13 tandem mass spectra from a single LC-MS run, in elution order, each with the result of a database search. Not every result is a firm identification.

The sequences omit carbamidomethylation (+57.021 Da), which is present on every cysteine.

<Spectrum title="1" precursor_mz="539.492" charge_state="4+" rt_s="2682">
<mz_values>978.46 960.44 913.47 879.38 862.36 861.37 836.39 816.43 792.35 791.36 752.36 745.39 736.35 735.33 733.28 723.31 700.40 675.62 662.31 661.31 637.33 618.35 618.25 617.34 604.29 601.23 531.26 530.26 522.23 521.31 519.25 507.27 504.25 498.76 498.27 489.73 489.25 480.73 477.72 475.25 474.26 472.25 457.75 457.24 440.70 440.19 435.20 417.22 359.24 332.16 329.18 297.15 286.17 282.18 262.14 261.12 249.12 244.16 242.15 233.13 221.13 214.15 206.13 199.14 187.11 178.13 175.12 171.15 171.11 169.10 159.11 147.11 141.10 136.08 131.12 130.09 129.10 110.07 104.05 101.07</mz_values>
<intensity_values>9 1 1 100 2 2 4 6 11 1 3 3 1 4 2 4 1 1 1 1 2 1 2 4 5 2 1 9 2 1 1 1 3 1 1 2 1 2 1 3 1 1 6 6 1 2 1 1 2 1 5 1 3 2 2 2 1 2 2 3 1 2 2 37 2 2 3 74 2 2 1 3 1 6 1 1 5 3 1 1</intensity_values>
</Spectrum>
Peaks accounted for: 101.07: immonium Q | 110.07: immonium H | 136.08: immonium Y | 175.12: y1 | 214.15: a2 | 242.15: b2 | 359.24: y3 | 457.24: y4-NH3 | 474.26: y4 | 637.33: y5 | 735.33: y6-NH3 | 752.36: y6
Best match: IQEHDQCYSNKDYDIAR
Probability correct: 90%
Lower-ranked matches: none in contention
Matched intensity: 9%; From protein: Virulence factor Evf domain-containing protein (pRL100193, Q1M7W1); Order not shown by the fragments: I1-Q2, E3-K11, I15-A16
Probably co-isolated: VVSGMENVDK (2+, m/z 539.26): 147.11: y1 | 199.14: b2 | 262.14: y2 | 286.17: b3 | 475.25: y4 | 604.29: y5 | 792.35: y7 | 879.38: y8 | 978.46: y9

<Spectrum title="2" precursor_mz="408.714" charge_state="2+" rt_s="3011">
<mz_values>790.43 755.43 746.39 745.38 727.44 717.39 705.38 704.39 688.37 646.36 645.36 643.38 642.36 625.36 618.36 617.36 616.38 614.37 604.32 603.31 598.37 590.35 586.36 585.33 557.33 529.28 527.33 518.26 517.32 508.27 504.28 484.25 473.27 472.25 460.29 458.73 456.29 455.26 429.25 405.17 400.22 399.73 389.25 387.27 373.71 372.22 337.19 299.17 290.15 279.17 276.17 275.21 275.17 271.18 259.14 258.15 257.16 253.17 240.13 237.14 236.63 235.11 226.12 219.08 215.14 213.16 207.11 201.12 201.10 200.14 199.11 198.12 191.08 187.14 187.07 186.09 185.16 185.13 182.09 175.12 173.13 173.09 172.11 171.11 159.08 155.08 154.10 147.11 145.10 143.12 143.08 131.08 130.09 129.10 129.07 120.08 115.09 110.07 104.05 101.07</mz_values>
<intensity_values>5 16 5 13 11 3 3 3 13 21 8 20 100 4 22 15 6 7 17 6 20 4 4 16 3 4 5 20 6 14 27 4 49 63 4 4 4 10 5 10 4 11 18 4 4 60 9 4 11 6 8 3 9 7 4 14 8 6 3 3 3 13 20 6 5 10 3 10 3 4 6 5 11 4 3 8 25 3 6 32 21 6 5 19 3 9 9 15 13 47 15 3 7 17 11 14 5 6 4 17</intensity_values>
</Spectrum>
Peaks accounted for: 101.07: a2 | 129.07: b2 | 175.12: y1 | 186.09: b3 | 271.18: a4 | 290.15: y2 | 299.17: b4 | 405.17: y3 | 518.26: y4 | 745.38: y7
Best match: AGGLLDDR
Probability correct: 90%
Lower-ranked matches: none in contention
Matched intensity: 11%; Order not shown by the fragments: none

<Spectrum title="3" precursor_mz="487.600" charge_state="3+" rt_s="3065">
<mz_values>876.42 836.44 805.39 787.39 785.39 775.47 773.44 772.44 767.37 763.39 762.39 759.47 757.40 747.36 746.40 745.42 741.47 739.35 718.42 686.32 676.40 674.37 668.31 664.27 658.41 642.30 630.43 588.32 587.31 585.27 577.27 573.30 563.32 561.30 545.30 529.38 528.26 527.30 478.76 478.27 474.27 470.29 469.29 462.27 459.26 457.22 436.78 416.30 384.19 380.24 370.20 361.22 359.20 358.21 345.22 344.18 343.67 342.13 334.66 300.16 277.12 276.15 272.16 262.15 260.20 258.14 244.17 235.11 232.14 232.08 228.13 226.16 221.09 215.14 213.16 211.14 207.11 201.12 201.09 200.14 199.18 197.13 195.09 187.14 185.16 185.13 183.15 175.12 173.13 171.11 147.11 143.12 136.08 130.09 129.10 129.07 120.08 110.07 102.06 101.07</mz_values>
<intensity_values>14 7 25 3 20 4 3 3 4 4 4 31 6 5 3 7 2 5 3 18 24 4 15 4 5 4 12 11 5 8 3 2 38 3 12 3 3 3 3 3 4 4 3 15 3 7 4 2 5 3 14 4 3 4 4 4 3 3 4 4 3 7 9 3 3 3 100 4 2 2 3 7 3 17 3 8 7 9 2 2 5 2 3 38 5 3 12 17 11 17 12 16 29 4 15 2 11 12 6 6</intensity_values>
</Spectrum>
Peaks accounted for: 175.12: y1 | 258.14: int(GTV) | 262.15: y2 | 334.66: b7-H2O++ | 343.67: b7++ | 361.22: y3 | 384.19: b8-H2O++ | 457.22: b4 | 462.27: y4 | 528.26: b5 | 545.30: y5-H2O | 563.32: y5 | 585.27: b6 | 668.31: b7-H2O | 676.40: y6 | 686.32: b7 | 757.40: a8 | 775.47: y7 | 785.39: b8
Best match: RADNAGTVLTTVSR
Probability correct: 99%
Lower-ranked matches: none in contention
Matched intensity: 24%; Order not shown by the fragments: R1-N4
Probably co-isolated: TLETILRK (2+, m/z 487.31): 147.11: y1 | 215.14: b2 | 344.18: b3 | 416.30: y3 | 529.38: y4 | 630.43: y5 | 759.47: y6

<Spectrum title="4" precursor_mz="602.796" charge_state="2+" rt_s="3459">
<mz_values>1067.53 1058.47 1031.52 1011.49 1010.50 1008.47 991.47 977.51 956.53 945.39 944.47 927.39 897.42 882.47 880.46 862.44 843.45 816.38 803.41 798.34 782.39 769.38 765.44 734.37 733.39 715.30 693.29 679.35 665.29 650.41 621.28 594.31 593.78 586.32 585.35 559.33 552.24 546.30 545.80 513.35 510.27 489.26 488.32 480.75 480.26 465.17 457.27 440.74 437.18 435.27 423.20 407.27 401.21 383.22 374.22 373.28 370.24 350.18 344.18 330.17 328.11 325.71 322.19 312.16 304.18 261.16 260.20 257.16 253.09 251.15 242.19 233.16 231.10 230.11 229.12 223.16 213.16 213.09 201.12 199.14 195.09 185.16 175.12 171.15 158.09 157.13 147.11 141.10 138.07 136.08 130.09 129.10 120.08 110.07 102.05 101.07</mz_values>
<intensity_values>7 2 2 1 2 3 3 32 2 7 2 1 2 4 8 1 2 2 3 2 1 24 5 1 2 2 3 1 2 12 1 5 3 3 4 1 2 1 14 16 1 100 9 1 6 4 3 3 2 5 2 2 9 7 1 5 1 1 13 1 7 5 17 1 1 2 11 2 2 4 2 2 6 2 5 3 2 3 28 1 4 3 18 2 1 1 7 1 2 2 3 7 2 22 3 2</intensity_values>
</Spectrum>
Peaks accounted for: 102.05: immonium E | 110.07: immonium H | 129.10: y1-H2O | 130.09: y1-NH3 | 136.08: immonium Y | 147.11: y1 | 195.09: b2 | 242.19: y2-H2O | 260.20: y2 | 423.20: b4 | 552.24: b5 | 715.30: b6 | 782.39: y6 | 798.34: b7-H2O | 897.42: y7 | 927.39: b8-H2O | 945.39: b8 | 1010.50: y8 | 1058.47: b9 | 1067.53: y9
Best match: HGLDEYTELK
Probability correct: 60%
Lower-ranked matches: HGLDEYTEIK (30%)

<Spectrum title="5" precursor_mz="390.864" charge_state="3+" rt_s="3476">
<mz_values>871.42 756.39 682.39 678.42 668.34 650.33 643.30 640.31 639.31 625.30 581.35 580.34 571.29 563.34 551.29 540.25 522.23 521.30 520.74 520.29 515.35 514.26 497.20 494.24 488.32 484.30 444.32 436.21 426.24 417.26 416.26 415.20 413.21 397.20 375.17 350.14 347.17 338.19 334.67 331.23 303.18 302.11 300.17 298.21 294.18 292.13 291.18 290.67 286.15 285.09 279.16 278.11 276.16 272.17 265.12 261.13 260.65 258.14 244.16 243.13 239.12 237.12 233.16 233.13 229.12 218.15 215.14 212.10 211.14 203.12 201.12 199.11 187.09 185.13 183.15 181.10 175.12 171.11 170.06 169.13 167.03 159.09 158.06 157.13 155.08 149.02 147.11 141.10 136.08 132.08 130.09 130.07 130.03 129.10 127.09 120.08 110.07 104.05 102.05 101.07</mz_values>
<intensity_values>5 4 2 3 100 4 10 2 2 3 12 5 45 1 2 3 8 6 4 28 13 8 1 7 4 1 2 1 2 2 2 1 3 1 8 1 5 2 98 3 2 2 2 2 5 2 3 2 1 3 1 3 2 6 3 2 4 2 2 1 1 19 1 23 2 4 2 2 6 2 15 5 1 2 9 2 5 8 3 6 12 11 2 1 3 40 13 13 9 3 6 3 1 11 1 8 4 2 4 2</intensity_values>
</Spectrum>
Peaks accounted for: 102.05: immonium E | 110.07: immonium H | 129.10: y1-H2O | 130.09: y1-NH3 | 147.11: y1 | 159.09: immonium W | 258.14: y2-H2O | 272.17: a2 | 300.17: b2 | 413.21: y3 | 415.20: b3 | 436.21: y7++ | 514.26: y4 | 520.74: y8-NH3++ | 625.30: y5-H2O | 639.31: b5-H2O | 643.30: y5 | 756.39: y6 | 871.42: y7
Best match: LWDIETHEK
Probability correct: 90%
Lower-ranked matches: none in contention
Matched intensity: 13%; Order not shown by the fragments: L1-W2, H7-E8

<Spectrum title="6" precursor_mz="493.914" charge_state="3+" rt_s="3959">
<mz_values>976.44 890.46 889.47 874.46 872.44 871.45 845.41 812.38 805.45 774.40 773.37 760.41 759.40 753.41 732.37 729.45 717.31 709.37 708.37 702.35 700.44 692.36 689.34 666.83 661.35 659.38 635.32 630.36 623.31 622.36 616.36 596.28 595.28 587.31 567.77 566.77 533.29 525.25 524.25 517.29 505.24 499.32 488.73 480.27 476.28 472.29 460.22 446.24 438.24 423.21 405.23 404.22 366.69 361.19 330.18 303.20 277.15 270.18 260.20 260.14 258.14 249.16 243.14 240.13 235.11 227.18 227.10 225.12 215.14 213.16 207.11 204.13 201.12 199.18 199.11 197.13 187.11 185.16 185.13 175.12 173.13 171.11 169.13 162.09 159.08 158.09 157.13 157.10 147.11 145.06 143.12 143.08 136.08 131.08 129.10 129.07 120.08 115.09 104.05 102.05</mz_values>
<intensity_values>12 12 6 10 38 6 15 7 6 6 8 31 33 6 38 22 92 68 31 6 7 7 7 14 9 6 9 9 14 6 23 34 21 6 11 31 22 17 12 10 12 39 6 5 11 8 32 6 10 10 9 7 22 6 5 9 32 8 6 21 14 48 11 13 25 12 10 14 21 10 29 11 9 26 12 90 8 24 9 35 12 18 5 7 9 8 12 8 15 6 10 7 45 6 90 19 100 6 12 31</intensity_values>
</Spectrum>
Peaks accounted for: 102.05: immonium E | 104.05: immonium M | 120.08: immonium F | 158.09: y1-NH3 | 175.12: y1 | 207.11: a2 | 235.11: b2 | 270.18: int(IGV) | 330.18: b3-H2O | 361.19: y3 | 423.21: y8++ | 488.73: y9++ | 505.24: y5 | 566.77: y11++ | 623.31: y12++ | 635.32: b6 | 666.83: y13++ | 717.31: y7 | 845.41: y8 | 976.44: y9
Best match: FSIGVMKPDGSGER
Probability correct: 99%
Lower-ranked matches: none in contention
Matched intensity: 26%; Order not shown by the fragments: G4-V5, P8-D9, G10-S11, G12-E13
Probably co-isolated: ASVIVLAGEK (2+, m/z 493.80): 147.11: y1 | 159.08: b2 | 258.14: b3 | 404.22: y4 | 616.36: y6 | 729.45: y7

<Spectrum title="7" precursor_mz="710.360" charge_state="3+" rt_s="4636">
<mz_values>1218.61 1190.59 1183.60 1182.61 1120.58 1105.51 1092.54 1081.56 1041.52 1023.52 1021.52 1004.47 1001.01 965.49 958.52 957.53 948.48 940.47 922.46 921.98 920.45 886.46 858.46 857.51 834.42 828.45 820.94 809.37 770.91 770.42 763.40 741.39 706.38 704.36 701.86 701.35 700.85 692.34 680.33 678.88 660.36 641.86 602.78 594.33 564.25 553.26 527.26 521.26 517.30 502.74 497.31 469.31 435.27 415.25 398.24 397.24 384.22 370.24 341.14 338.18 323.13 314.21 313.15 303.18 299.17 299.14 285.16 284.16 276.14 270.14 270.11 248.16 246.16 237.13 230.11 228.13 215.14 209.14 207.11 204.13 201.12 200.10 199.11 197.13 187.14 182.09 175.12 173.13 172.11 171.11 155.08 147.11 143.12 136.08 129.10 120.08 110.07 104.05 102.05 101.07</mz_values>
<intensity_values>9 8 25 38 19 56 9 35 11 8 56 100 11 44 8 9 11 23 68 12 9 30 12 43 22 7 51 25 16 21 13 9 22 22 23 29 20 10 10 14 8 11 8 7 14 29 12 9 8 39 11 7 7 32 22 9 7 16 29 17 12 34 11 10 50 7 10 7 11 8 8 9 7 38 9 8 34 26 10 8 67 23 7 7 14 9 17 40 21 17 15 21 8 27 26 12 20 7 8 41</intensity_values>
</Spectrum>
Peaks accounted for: 101.07: a1 | 102.05: immonium E | 104.05: immonium M | 172.11: a2 | 175.12: y1 | 182.09: b2-H2O | 200.10: b2 | 270.11: b3-NH3 | 341.14: b4-NH3 | 435.27: y8++ | 641.86: y12++ | 704.36: prec-H2O+++ | 706.38: y13++ | 770.42: y14++ | 820.94: y15++ | 886.46: y16++ | 920.45: b18-H2O++ | 921.98: y17++ | 965.49: y18++ | 1001.01: y19++
Best match: QASAMTQEQVADLAGISRPR
Probability correct: 99%
Lower-ranked matches: none in contention
Matched intensity: 20%; Order not shown by the fragments: Q9-D12, L13-P19

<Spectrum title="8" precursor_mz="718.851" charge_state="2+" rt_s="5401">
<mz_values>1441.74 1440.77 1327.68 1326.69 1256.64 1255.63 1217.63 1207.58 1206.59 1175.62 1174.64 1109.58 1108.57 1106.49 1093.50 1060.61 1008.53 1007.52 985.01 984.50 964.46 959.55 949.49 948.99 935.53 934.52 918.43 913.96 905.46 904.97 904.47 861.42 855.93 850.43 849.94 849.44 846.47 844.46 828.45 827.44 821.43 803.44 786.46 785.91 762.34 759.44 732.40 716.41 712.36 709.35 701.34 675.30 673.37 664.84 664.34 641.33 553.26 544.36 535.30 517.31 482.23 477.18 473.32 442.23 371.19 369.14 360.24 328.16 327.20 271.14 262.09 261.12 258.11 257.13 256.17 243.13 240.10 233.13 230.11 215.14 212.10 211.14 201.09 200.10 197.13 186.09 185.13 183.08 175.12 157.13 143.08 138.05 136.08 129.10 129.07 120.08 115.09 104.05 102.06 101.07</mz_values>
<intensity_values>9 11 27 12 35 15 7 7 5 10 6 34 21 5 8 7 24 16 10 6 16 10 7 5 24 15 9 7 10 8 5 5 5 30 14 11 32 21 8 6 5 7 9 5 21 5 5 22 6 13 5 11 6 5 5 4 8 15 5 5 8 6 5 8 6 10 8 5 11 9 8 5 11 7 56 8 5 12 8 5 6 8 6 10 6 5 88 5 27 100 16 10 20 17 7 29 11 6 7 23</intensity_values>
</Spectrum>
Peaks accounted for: 102.06: immonium E | 104.05: immonium M | 175.12: y1 | 517.31: y5 | 759.44: y7 | 828.45: y8-H2O | 846.47: y8 | 959.55: y9 | 1060.61: y10 | 1174.64: y11
Best match: M[+15.9949]DNTISELAASIR
Probability correct: 90%
Lower-ranked matches: none in contention
Matched intensity: 9%; From protein: Adenine phosphoribosyltransferase (apt, A0AAE2SY00); Order not shown by the fragments: M1-D2, E7-L8, A9-I12
Probably co-isolated: LKNTDLTFIGMGVSGGEEGAR (3+, m/z 718.03): 675.30: y7 | 762.34: y8 | 918.43: y10 | 1106.49: y12

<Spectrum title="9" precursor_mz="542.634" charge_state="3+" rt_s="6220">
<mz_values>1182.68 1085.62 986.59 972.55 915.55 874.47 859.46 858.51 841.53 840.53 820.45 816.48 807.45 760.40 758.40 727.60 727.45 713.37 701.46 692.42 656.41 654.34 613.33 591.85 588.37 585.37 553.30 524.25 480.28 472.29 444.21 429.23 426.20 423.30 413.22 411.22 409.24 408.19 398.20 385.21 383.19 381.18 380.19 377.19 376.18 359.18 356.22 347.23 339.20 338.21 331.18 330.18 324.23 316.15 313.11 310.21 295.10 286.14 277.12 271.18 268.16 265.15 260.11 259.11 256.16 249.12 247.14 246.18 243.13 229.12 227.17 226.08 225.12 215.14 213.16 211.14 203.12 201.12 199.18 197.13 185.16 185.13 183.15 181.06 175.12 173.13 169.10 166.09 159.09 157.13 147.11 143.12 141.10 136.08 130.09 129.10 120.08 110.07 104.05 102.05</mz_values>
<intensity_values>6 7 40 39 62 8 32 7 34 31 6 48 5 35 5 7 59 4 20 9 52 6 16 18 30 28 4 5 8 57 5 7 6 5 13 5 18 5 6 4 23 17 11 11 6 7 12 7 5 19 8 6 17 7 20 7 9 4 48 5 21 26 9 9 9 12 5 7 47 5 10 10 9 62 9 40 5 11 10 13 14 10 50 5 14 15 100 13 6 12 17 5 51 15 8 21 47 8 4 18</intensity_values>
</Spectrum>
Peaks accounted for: 102.05: a1 | 110.07: immonium H | 120.08: immonium F | 129.10: y1-H2O | 130.09: y1-NH3 | 147.11: y1 | 226.08: b2-H2O | 313.11: b3-H2O | 413.22: y3 | 426.20: b4-H2O | 444.21: b4 | 591.85: y10++ | 613.33: y5 | 654.34: b6 | 760.40: y6 | 859.46: y7 | 972.55: y8 | 1085.62: y9 | 1182.68: y10
Best match: ENSIPIIVFSIHEK
Probability correct: 99%
Lower-ranked matches: none in contention
Matched intensity: 19%; Order not shown by the fragments: E1-I4, S10-I11, H12-E13
Probably co-isolated: ELLAALPSLR (2+, m/z 541.83): 175.12: y1 | 243.13: b2 | 356.22: b3 | 472.29: y4 | 585.37: y5 | 656.41: y6 | 727.45: y7 | 840.53: y8

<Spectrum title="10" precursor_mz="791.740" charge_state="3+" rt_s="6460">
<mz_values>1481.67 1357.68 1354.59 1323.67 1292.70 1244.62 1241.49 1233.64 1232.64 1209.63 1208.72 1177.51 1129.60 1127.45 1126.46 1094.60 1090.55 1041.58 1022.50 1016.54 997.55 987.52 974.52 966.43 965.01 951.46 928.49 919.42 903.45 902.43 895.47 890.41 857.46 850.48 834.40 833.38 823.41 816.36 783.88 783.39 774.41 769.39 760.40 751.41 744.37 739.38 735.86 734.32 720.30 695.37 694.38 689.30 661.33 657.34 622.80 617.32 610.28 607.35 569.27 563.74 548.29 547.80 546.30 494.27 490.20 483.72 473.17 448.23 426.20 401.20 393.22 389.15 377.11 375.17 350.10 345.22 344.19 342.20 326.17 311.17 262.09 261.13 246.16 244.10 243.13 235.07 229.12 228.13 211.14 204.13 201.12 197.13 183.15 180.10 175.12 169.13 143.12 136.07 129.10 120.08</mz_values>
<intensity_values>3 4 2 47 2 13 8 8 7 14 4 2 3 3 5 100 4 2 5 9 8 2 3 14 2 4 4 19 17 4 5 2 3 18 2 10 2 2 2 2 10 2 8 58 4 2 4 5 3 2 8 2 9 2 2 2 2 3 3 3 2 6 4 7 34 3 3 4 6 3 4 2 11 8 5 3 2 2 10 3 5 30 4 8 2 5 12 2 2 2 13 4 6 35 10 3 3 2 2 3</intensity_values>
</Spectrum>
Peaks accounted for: 136.07: immonium Y | 175.12: y1 | 345.22: y3 | 546.30: y5 | 548.29: b4 | 622.80: b10++ | 661.33: y6 | 774.41: y7 | 903.45: y8 | 919.42: b7 | 1016.54: y9 | 1244.62: b10 | 1357.68: b11
Best match: YRLDNEQPIDILEIDNSAVR
Probability correct: 90%
Lower-ranked matches: none in contention
Matched intensity: 14%; Order not shown by the fragments: Y1-D4, N5-Q7, P8-D10, N16-S17, A18-V19
Probably co-isolated: IM[+15.9949]NDPFVGSLTFAR (2+, m/z 792.40): 246.16: y2 | 261.13: b2 | 375.17: b3 | 393.22: y3 | 490.20: b4 | 494.27: y4 | 734.32: b6 | 751.41: y7 | 833.38: b7 | 850.48: y8 | 890.41: b8 | 997.55: y9 | 1094.60: y10 | 1209.63: y11 | 1323.67: y12

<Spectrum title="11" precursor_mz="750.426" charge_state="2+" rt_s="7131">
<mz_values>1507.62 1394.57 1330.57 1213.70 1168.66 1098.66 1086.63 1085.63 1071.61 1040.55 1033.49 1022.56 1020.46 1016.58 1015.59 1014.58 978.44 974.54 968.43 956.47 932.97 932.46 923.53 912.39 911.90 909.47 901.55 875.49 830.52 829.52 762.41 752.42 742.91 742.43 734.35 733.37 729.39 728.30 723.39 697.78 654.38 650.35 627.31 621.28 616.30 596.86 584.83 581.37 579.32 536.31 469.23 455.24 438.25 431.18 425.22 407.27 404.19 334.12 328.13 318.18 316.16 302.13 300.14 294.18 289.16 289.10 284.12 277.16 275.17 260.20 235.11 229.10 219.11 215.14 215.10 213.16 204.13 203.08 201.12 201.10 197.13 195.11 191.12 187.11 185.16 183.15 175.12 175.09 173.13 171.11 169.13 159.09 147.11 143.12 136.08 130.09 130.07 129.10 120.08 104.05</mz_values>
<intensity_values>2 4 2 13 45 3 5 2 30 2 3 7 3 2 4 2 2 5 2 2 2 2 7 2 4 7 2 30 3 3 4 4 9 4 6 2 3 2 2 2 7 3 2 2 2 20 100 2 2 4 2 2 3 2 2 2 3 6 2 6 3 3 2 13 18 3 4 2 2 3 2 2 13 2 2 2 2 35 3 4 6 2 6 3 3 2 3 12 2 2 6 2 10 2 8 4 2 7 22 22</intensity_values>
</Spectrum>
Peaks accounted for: 129.10: y1-H2O | 130.09: y1-NH3 | 147.11: y1 | 187.11: a2 | 204.13: y2 | 215.10: b2 | 275.17: y3 | 284.12: b3-H2O | 302.13: b3 | 829.52: y9 | 1014.58: y11 | 1085.63: y12
Best match: DVSLANAAASLVIAGK
Probability correct: 90%
Lower-ranked matches: none in contention
Matched intensity: 7%; Order not shown by the fragments: D1-V2, N6-A7, A8-I13
Probably co-isolated: MAMPPVPEELFLK (2+, m/z 751.39): 203.08: b2 | 260.20: y2 | 334.12: b3 | 407.27: y3 | 431.18: b4 | 875.49: y7 | 1071.61: y9 | 1168.66: y10

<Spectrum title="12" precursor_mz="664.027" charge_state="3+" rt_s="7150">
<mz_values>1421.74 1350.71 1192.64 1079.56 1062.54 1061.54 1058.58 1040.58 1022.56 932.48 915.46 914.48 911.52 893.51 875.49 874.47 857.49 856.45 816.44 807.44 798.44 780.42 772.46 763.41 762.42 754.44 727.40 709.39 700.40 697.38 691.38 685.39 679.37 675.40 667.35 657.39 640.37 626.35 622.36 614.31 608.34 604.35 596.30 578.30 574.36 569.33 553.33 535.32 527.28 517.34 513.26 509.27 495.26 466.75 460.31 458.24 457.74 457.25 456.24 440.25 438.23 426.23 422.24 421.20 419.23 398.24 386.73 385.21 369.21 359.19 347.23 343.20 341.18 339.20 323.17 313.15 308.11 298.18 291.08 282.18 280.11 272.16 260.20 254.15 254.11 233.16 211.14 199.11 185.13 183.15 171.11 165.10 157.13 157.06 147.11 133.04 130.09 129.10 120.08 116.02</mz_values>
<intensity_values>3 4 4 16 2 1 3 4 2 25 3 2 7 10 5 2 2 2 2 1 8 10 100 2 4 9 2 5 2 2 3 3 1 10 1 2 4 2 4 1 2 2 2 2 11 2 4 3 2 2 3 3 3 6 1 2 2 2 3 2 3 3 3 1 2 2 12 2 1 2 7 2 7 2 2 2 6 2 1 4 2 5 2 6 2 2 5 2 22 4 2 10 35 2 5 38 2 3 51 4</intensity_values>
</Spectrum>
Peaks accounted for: 120.08: immonium F | 129.10: y1-H2O | 130.09: y1-NH3 | 133.04: immonium C(cam) | 147.11: y1 | 157.13: a2 | 171.11: int(GI) | 183.15: int(PL-CO) | 185.13: b2 | 199.11: int(PT) | 211.14: int(PL) | 254.15: b3-H2O | 260.20: y2 | 272.16: b3 | 280.11: int(FC-CO) | 282.18: int(PLA) | 298.18: int(SPL) | 308.11: int(FC) | 313.15: int(PTGG) | 339.20: int(PLAG) | 341.18: b4-H2O | 343.20: int(LAGT) | 347.23: y3 | 359.19: b4 | 369.21: int(SPLA) | 385.21: int(LSSP) | 386.73: y8++ | 419.23: int(GTLF) | 426.23: int(PTGGI) | 438.23: b5-H2O | 440.25: int(PLAGT) | 456.24: b5 | 457.74: y9-H2O++ | 458.24: y9-NH3++ | 460.31: y4 | 466.75: y9++ | 513.26: int(PTGGIS) | 517.34: y5 | 553.33: int(PLAGTL) | 569.33: b6 | 574.36: y6 | 622.36: b7-H2O | 640.37: b7 | 657.39: y7-H2O | 675.40: y7 | 679.37: b8-H2O | 697.38: b8 | 754.44: y8-H2O | 772.46: y8 | 780.42: b9-H2O | 798.44: b9 | 807.44: y16-H2O++ | 816.44: y16++ | 893.51: b10-H2O | 911.52: b10 | 914.48: y9-H2O | 915.46: y9-NH3 | 932.48: y9 | 1040.58: b11-H2O | 1058.58: b11 | 1061.54: y10-H2O | 1062.54: y10-H2O isotope | 1079.56: y10 | 1192.64: y11 | 1350.71: y13 | 1421.74: y14
Best match: ALSSPLAGTLFCPTGGISLK
Probability correct: 99%
Lower-ranked matches: none in contention
Matched intensity: 85%; Order not shown by the fragments: A1-L2

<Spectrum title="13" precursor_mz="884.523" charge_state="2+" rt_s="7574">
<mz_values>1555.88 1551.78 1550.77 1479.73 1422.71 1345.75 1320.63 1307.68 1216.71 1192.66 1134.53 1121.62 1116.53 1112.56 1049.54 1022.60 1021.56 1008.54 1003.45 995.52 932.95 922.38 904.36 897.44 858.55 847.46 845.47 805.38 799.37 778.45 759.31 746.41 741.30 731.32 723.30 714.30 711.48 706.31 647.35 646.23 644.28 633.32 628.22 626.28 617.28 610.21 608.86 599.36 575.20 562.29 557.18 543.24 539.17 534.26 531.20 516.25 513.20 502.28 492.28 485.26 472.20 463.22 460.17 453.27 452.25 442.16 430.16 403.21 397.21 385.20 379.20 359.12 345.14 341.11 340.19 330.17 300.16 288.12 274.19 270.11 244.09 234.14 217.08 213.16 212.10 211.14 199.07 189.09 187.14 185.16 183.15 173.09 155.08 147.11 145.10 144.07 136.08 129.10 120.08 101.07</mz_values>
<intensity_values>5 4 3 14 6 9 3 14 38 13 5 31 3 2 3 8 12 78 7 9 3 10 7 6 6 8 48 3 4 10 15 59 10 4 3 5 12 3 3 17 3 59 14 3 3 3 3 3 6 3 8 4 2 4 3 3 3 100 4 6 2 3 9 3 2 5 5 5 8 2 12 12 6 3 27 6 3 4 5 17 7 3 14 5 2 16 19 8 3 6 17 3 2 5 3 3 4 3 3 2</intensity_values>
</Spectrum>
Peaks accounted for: 120.08: immonium F | 129.10: y1-H2O | 147.11: y1 | 185.16: a2 | 213.16: b2 | 608.86: y11++ | 711.48: y7 | 746.41: b7-NH3 | 778.45: y14++ | 858.55: y8 | 1216.71: y11 | 1345.75: y12 | 1555.88: y14
Best match: LVPIEPNFFPIGLAIK
Probability correct: 90%
Lower-ranked matches: none in contention
Matched intensity: 16%; Order not shown by the fragments: L1-V2, P3-I4, P6-F8, P10-I15
Probably co-isolated: DTAGDDALYVLMPMRV (2+, m/z 883.93): 217.08: b2 | 274.19: y2 | 288.12: b3 | 345.14: b4 | 460.17: b5 | 502.28: y4 | 633.32: y5 | 646.23: b7 | 759.31: b8 | 845.47: y7 | 922.38: b9 | 1008.54: y8 | 1121.62: y9 | 1134.53: b11 | 1192.66: y10 | 1307.68: y11 | 1422.71: y12 | 1479.73: y13 | 1550.77: y14

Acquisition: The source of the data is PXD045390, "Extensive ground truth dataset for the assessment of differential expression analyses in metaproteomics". The protease used was trypsin. Note that the data were acquired on Orbitrap Exploris 480 with HCD fragmentation.